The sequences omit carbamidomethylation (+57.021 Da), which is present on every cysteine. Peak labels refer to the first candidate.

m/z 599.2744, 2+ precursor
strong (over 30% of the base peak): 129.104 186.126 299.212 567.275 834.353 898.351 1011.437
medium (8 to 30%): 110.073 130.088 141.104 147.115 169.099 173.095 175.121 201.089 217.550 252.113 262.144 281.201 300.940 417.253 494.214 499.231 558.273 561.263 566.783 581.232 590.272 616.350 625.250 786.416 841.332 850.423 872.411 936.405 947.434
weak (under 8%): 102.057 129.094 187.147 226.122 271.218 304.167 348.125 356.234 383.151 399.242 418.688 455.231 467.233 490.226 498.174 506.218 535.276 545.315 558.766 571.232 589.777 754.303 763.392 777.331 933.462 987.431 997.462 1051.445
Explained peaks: y1 +R 175.121; y2 +E 304.167; y3 +L 417.253; y4 +Q 545.315; y5 +A 616.350; y6 +M(ox) 763.392; y7 +S 850.423; y8 +M(ox) 997.462; y8(2+) 499.231; b2 +AE 201.089; b3 +M(ox) 348.125; y3-H2O 399.242; y8-CH4SO 933.462; y8-CH4SO(2+) 467.233; y8-H2O(2+) 490.226; a2 173.095; p-CH4SO(2+) 567.275; p-H2O(2+) 590.272; imm(E) 102.057
Proposed peptide: AEM(ox)SM(ox)AQLER
Assignment confidence: good
Modified residues: oxidation on M3 and oxidation on M5; Molecular formula: C46H80N14O19S2; Calculated monoisotopic mass: 1196.5166 Da; Mass error: +14.8 ppm; Species: Brochothrix thermosphacta; Precursor neutral mass: 1196.534 Da; Stretches of unproven order: A1-E2
Looks chimeric with: GKIGSEMGM(ox)DR, 2+, precursor 598.78. Ions: b2 186.126; b3 299.212; b4 356.234; y5 625.250; y7 841.332; y8 898.351; y9 1011.437

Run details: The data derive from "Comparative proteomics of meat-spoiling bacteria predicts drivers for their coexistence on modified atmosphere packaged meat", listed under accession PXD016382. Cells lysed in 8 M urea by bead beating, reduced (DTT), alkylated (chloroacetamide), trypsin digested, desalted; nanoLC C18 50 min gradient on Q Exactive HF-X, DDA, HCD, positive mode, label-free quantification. Recorded for this sample: material: bacterial cells; medium: meat simulation medium; time: exponential growth phase. Digestion: trypsin. Acquisition details: instrument Q Exactive HF-X, fragmentation HCD.